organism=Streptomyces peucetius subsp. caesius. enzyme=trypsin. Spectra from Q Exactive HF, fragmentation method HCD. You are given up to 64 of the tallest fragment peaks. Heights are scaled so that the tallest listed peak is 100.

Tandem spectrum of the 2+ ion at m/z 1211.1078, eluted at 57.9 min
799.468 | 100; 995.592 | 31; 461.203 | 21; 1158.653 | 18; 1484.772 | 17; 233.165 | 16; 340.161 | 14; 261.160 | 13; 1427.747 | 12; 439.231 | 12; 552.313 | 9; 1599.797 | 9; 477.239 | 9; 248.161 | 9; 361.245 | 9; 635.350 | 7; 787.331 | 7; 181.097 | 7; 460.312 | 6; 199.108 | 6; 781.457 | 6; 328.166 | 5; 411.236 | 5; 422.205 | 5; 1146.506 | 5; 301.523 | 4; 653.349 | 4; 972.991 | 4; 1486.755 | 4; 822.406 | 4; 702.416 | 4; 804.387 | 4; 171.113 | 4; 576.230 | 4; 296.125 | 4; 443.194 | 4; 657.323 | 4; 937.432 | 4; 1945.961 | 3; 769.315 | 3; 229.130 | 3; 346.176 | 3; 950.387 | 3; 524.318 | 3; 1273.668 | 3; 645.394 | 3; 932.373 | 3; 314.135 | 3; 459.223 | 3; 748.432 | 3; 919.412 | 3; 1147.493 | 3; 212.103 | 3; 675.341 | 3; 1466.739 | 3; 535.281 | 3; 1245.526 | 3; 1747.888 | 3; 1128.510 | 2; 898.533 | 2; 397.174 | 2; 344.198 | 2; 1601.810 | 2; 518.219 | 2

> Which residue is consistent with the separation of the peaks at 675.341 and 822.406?
The two peaks differ by 147.065; this matches phenylalanine (F), residue mass 147.068.

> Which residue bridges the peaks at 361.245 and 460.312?
Spacing 99.067 -> valine (V), residue mass 99.068.

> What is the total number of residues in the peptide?
Its length is 23 residues.

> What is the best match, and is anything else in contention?
FLTDPTFDGPGDYPVPGGQVLTK
Estimated confidence: 0.99
Could also be: none in contention

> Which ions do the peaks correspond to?
y2	248.161
y3	361.245
y4	460.312
y6	645.394
y7	702.416
y8	799.468
y9	898.533
y10	995.592
y11	1158.653
y12	1273.668
y14	1427.747
y15	1484.772
y16	1599.797
y19++	972.991
b2	261.160
b4	477.239
b6	675.341
b7	822.406
b8	937.432
y8-H2O	781.457
b3-H2O	344.198
b4-H2O	459.223
b6-H2O	657.323
b7-H2O	804.387
b8-H2O	919.412
b12-H2O	1245.526
a2	233.165
internal PT-CO	171.113
internal PT-H2O	181.097
internal PT	199.108
internal GPG	212.103
internal TDP-H2O	296.125
internal TDP	314.135
internal PTF-H2O	328.166
internal PGGQ	340.161
internal PTF	346.176
internal PGGQV	439.231
internal DPTF	461.203
internal PGGQVL	552.313

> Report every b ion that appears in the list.
b2, b4, b6, b7 and b8.